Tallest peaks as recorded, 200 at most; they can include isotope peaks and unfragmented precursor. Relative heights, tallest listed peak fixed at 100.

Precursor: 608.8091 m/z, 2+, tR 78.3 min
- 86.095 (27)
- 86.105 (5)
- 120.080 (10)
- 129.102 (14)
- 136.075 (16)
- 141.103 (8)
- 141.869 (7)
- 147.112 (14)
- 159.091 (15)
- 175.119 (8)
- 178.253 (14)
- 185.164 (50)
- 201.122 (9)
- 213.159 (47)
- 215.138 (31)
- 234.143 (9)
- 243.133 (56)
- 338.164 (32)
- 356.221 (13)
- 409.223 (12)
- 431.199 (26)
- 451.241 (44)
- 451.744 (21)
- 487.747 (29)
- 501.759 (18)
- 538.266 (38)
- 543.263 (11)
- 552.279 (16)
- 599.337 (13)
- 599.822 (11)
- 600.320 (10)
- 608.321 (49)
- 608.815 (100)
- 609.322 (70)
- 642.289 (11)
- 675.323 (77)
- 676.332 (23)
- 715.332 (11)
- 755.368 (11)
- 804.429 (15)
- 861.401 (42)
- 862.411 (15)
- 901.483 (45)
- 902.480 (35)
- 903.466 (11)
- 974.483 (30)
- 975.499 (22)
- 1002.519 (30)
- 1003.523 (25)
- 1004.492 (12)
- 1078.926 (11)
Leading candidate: LELWHEAYR
How sure: 99%
Modified residues: none
Formula: C57H81N15O15
Theoretical neutral mass: 1215.6037 Da
Error: -0.0 ppm
Explained intensity: 39%
Bond coverage: 6 of 8
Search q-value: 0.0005
Measured neutral mass: 1215.604 Da
Fragment annotation:
imm L/I	86.095
imm Y	136.075
imm W	159.091
y1	175.119
a2	215.138
b2	243.133
y5(2+)	338.164
b3	356.221
y3	409.223
y6(2+)	431.199
y7(2+)	487.747
y4	538.266
y8-H2O(2+)	543.263
y5	675.323
y5 isotope	676.332
y6	861.401
y6 isotope	862.411
y7	974.483

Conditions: The sample: organism: Saccharomyces cerevisiae. The peptides come from proteins digested with trypsin. Which fragmentation method? HCD.